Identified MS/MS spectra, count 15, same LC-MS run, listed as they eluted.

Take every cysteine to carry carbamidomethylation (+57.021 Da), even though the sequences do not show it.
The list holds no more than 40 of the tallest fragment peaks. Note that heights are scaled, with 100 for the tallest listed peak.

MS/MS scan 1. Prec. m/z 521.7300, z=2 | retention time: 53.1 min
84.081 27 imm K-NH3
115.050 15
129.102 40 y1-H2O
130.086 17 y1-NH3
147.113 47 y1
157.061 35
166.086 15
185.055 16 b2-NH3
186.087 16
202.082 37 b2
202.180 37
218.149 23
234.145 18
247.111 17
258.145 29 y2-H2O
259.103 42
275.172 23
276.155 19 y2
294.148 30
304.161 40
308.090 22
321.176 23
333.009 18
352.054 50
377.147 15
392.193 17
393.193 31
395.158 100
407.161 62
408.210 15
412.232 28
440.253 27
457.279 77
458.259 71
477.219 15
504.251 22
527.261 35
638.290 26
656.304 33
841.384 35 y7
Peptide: NSFAAEM(+15.99)EK (90%)
Modified residues: oxidation on M7; Intensity explained: 21%; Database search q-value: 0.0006; Source protein: non-specific serine/threonine protein kinase (taok1b, A0A0R4IP53)

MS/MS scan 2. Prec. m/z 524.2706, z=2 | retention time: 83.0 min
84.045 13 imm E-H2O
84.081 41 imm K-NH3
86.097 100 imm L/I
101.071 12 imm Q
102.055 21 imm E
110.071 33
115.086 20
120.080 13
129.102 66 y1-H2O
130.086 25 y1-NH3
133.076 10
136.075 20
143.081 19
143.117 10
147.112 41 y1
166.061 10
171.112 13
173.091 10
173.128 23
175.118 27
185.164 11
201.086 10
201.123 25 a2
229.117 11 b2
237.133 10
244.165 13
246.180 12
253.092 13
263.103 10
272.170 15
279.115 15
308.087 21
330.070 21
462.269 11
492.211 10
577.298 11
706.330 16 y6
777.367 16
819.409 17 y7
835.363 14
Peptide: VELNTQDTK (90%)
Modified residues: none; Intensity explained: 48%; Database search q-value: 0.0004; Source protein: Zinc finger protein 638 isoform X1 (znf638, A0AC58G3M4)

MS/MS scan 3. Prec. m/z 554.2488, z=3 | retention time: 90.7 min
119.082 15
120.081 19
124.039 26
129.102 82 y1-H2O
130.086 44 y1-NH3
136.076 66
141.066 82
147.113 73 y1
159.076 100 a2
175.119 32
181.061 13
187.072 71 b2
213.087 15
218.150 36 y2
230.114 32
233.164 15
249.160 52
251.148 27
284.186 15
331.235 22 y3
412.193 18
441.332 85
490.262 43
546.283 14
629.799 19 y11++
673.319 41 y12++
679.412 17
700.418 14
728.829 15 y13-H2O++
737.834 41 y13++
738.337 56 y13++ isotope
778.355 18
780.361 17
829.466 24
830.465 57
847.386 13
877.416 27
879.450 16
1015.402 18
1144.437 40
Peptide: GEESGRPEEDEDLAK (90%)
Modified residues: none; Intensity explained: 42%; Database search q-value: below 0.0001; Source protein: Titin isoform X1 (ttn.1, A0AC58GHJ4)

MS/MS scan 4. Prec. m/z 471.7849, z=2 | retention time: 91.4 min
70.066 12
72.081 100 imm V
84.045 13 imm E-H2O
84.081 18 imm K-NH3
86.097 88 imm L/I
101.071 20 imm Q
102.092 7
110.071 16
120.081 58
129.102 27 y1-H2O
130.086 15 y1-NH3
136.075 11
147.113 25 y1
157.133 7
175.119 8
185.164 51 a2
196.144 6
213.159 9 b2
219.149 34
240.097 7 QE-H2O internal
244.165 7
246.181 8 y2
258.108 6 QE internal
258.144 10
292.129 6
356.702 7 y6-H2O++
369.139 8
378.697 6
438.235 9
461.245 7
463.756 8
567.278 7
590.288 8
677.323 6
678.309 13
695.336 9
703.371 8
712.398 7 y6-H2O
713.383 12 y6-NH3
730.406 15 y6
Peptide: LVQQEVVK (90%)
Modified residues: none; Intensity explained: 61%; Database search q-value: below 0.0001; Source protein: Periplakin isoform X1 (ppl, A0AC58IPA3)

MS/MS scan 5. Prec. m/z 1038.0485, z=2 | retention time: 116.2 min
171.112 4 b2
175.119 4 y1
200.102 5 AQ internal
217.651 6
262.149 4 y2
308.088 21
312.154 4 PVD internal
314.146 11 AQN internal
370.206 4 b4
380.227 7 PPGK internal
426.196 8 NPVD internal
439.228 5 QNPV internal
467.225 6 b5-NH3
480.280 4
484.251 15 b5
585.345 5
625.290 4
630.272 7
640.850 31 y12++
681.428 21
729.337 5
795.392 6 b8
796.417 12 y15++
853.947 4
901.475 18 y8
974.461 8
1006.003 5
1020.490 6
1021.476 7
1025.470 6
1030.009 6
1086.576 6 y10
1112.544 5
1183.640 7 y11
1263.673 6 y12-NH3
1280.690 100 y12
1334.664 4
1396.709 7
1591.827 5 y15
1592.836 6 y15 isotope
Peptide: AVAQNPVDPPGKPEVTNVSR (90%)
Modified residues: none; Intensity explained: 68%; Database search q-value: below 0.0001; Source protein: Titin isoform X1 (ttn.1, A0AC58GHJ4)

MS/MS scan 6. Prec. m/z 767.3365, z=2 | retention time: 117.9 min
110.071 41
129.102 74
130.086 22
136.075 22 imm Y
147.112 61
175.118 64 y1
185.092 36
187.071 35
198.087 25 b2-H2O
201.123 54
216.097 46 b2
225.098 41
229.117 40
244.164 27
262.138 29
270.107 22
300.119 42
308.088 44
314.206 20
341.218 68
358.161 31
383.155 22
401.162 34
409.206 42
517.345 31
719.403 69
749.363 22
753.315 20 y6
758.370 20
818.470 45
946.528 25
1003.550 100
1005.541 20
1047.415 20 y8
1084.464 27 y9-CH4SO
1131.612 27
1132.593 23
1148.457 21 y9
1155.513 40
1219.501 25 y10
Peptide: NTVATYMSEM(+15.99)QSR (95%)
Modified residues: oxidation on M10; Intensity explained: 18%; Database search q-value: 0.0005; Source protein: Apolipoprotein Eb (apoeb, O42364)

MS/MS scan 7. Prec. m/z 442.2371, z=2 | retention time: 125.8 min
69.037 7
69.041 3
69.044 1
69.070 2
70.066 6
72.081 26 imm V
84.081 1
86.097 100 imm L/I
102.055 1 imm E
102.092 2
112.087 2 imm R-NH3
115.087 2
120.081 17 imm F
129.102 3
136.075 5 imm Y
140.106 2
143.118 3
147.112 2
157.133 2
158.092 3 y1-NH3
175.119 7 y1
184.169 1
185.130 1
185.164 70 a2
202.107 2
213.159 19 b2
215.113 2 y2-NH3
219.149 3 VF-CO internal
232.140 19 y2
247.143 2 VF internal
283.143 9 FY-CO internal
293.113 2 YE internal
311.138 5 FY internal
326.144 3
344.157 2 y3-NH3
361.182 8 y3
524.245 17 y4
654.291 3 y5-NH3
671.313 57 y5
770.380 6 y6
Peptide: IVFYEGR (99%)
Modified residues: none; Intensity explained: 89%; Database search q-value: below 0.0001; Source protein: Crystallin, gamma MX,-like 2 (crygmxl2, Q4VBU2)

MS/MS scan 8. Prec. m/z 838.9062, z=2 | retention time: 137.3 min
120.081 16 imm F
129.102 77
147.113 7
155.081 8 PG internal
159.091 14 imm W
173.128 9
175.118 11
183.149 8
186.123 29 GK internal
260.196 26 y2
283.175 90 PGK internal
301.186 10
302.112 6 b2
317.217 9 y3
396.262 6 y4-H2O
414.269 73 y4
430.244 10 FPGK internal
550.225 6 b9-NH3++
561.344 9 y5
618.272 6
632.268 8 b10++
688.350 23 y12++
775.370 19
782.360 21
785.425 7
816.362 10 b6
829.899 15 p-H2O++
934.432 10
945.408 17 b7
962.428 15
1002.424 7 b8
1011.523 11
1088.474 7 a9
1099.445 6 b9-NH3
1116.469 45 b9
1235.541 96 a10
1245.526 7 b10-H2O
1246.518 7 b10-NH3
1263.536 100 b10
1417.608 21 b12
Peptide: WDTQREEGNFPGKI (99%)
Modified residues: none; Intensity explained: 76%; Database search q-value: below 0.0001; Source protein: Cytochrome c oxidase subunit (cox6b1, Q6DH63)

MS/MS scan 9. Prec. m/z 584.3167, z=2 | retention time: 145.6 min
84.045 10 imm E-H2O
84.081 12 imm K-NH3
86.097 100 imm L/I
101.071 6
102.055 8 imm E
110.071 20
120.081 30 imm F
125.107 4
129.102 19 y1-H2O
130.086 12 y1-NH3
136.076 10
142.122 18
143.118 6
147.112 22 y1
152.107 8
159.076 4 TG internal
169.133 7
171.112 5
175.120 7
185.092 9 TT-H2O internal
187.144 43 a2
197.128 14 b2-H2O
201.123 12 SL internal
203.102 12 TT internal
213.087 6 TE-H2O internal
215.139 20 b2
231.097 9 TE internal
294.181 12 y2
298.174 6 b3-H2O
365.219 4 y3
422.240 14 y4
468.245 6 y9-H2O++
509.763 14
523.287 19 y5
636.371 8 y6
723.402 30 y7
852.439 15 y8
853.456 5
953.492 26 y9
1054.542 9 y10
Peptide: LTTESLTGAFK (99%)
Modified residues: none; Intensity explained: 82%; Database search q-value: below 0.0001; Source protein: Lumican (lum, Q6IQQ7)

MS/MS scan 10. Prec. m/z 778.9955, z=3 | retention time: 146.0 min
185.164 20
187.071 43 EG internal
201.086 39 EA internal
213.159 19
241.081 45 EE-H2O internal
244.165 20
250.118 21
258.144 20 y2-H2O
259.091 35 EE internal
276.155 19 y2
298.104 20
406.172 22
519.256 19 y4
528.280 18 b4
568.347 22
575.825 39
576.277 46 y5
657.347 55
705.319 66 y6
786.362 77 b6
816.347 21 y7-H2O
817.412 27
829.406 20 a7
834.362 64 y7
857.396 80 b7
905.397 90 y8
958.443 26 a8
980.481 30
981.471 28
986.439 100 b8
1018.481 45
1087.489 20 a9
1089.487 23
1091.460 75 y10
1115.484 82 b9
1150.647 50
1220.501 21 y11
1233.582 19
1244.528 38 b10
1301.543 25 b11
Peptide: ERIEEEAEEEGEAEEGGWEK (90%)
Modified residues: none; Intensity explained: 70%; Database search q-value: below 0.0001; Source protein: Eukaryotic translation initiation factor 3 subunit C (eif3c, Q6PFQ2)

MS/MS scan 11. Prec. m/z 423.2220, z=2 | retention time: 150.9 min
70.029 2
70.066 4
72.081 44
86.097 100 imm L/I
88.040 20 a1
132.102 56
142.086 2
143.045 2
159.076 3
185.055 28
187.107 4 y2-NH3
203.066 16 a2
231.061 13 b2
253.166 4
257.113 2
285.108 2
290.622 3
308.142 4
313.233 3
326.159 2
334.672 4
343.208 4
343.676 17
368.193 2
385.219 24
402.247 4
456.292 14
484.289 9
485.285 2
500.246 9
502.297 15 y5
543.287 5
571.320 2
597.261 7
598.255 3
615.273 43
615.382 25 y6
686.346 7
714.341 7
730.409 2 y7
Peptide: DDLINAGK (90%)
Modified residues: none; Intensity explained: 38%; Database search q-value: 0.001; Source protein: Mannosyl (Beta-1,4-)-glycoprotein beta-1,4-N-acetylglucosaminyltransferase (mgat3a, Q502K4)

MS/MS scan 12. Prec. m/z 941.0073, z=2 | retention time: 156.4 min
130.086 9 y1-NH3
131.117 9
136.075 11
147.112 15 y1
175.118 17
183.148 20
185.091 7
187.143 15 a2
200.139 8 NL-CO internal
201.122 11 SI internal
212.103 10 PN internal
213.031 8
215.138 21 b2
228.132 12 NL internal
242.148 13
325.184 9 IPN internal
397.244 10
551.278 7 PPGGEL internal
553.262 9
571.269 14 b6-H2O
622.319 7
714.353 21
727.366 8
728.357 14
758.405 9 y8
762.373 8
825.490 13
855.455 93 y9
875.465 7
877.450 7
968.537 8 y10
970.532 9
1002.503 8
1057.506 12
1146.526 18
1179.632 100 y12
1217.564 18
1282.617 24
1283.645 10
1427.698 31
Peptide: TLASESIPNLPPGGELASK (90%)
Modified residues: none; Intensity explained: 52%; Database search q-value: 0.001; Source protein: Protein phosphatase 1A (ppm1aa, A0A8M9Q9J2)

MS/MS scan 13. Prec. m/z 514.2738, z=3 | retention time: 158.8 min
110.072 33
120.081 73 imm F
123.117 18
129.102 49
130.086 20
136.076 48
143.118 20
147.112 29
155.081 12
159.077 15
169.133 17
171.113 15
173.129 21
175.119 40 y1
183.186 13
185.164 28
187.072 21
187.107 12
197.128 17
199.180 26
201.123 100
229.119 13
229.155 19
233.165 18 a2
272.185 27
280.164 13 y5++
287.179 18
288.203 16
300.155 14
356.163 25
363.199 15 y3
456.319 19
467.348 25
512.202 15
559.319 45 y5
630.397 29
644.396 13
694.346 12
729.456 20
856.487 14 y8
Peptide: LFPPDDSPLPVTSR (90%)
Modified residues: none; Intensity explained: 22%; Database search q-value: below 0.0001; Source protein: Serine/arginine-rich splicing factor 11 (srsf11, Q803U8)

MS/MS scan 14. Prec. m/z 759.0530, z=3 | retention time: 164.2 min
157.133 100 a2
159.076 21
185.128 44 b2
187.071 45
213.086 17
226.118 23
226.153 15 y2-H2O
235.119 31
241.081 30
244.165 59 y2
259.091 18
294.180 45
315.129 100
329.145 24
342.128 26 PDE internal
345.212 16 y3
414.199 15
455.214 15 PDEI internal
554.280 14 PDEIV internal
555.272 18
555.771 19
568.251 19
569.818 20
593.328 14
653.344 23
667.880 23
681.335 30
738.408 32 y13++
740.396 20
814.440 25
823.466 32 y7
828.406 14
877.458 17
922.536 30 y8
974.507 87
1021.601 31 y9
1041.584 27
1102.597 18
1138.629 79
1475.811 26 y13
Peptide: AIEEEGGNPDEIVVHLDITPK (90%)
Modified residues: none; Intensity explained: 35%; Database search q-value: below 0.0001; Source protein: Scaffold attachment factor B1 isoform X1 (safb, A0AC58IDS4)

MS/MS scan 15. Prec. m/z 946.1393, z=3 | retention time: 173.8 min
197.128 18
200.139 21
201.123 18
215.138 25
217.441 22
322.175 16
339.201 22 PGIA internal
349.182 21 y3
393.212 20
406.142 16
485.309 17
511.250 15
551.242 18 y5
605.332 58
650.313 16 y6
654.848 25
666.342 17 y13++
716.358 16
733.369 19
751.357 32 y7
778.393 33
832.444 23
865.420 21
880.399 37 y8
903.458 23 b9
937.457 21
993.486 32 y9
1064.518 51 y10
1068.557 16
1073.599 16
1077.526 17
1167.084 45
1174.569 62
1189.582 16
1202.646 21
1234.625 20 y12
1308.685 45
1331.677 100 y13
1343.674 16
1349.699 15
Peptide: VSGELFAQAPVNEYPGIALETVSDSSR (90%)
Modified residues: none; Intensity explained: 37%; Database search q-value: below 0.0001; Source protein: Adaptin ear-binding coat-associated protein 1 (necap1, Q6PC36)

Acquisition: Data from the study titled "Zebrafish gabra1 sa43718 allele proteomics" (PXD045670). The biological source of the sample is Danio rerio. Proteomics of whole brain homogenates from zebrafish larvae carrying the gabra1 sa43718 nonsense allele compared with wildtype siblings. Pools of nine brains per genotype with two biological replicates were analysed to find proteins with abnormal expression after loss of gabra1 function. Sample details: material: whole brain homogenate. The protease used was trypsin. Source instrument: Q Exactive.